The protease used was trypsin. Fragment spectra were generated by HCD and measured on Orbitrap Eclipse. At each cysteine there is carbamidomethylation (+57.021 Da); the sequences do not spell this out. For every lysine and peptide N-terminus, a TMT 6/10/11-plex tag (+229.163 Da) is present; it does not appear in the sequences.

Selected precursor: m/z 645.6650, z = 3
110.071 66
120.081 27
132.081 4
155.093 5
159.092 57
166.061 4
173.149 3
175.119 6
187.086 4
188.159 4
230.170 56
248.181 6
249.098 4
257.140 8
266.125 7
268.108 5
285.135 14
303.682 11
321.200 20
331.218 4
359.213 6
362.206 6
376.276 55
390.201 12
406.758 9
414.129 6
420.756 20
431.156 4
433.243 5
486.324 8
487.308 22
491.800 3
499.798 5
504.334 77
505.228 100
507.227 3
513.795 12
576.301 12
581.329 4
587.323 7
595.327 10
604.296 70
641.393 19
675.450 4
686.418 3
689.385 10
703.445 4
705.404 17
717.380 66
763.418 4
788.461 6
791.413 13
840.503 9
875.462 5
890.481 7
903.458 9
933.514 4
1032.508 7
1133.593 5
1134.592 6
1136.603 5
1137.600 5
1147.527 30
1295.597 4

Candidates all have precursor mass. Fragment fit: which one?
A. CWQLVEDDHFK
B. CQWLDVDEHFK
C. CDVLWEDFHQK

CDVLWEDFHQK (C). Totals of matched b and y ions: 2 for A, 2 for B and 12 for C.

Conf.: confident, 99%
Peak assignments:
- 505.228: b(2)
- 504.334: y(2)
- 604.296: b(3)
- 717.380: b(4)
- 110.071: imm(H)
- 159.092: imm(W)
- 230.170: intact tag
- 376.276: y(1)
- 1147.527: b(7)
- 120.081: imm(F)
- 487.308: y(2)-NH3
- 321.200: y(3)(2+)
- 641.393: y(3)
- 285.135: FH internal
- 576.301: a(3)
- 390.201: b(1)
- 689.385: a(4)
- 903.458: b(5)
- 486.324: y(2)-H2O
- 257.140: FH-CO internal
- 1032.508: b(6)
- 266.125: HQ internal
- 362.206: a(1)
- 788.461: y(4)
- 875.462: a(5)
- 431.156: WED internal
Probably mixed in: EIDGFVLNR, 2+, precursor 646.36. Ions: y(1) 175.119, b(3) 587.323, y(6) 705.404, b(5) 791.413, b(6) 890.481, y(8) 933.514